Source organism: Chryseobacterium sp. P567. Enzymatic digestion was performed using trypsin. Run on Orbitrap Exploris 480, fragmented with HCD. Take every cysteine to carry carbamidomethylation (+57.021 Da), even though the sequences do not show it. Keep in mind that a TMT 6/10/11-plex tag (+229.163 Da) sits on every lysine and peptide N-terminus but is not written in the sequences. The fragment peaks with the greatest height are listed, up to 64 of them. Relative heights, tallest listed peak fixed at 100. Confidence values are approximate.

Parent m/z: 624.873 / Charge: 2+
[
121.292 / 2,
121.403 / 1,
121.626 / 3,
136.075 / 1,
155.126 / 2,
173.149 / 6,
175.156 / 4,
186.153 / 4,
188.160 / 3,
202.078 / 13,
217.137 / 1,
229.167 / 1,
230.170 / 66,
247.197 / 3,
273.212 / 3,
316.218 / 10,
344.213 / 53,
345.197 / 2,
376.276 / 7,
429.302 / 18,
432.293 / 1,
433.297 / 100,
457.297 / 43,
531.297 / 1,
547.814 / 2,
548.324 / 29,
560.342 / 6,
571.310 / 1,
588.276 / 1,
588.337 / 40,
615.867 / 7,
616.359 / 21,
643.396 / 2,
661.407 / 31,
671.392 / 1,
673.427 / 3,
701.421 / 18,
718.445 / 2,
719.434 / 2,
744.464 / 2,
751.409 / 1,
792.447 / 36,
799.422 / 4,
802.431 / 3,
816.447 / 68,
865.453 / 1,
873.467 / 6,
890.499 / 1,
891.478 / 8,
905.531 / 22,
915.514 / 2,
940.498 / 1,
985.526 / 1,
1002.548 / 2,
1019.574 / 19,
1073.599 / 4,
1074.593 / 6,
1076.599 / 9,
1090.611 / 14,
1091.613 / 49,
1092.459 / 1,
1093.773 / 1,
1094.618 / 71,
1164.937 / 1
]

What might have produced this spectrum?
NLMLDGK (confidence 99%)

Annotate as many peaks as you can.
y2 433.297; b5 816.447; cleaved tag 230.170; b1 344.213; b2 457.297; b3 588.337; y5 792.447; y4 661.407; y3 548.324; y6 905.531; precursor-NH3²⁺ 616.359; b4 701.421; a2 429.302; a1 316.218; y1 376.276; precursor-H2O²⁺ 615.867; b6 873.467; a3 560.342; b5-NH3 799.422; a4 673.427; y4-H2O 643.396; b3-NH3 571.310; y3-NH3 531.297